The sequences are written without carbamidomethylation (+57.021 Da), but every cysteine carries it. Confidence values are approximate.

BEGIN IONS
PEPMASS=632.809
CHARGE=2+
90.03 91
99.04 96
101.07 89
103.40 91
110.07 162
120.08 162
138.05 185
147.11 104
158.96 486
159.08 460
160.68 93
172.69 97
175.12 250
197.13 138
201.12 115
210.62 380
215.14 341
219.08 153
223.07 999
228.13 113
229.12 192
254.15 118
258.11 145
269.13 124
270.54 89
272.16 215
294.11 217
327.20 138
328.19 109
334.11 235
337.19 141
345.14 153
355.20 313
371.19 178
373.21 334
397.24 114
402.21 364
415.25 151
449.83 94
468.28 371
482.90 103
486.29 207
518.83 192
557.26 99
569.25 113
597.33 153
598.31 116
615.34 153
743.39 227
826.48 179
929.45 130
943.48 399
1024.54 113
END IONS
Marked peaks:
223.07 → y2 +M(ox)G
294.11 → y3 +A
159.08 → b2 +TG
272.16 → b3 +L
373.21 → b4 +T
486.29 → b5 +L
615.34 → b6 +E
743.39 → b7 +Q
345.14 → y4-64
929.45 → y9-64
254.15 → b3-18
355.20 → b4-18
468.28 → b5-18
597.33 → b6-18
334.11 → int DAM(ox)
371.19 → int LEQ
101.07 → immonium Q
Assignment: TGLTLEQIDAM(ox)G (confidence 0.99)
Modifications: oxidation on M11; Calculated monoisotopic mass: 1263.6017 Da; Source protein: Ammonia monooxygenase subunit B (amoB, A0A2I7UGI0); Protein positions: 64-75; Order taken from the database: T1-G2, I8-D9, M11-G12

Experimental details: Taxonomy: Candidatus Nitrosocaldus cavascurensis. Sample conditions: material: cell membrane fraction; medium: freshwater medium with 1 mM ammonium chloride and 1 mM pyruvate; setting: bioreactor batch culture at 68 °C, pH 7.0; extract: n-dodecyl-beta-D-maltoside solubilized membrane proteins, blue-native PAGE gel bands. The peptides come from proteins digested with trypsin. Mass spectrometer: Q Exactive HF. Fragment peaks have been charge-reduced to 1+ wherever their charge could be determined.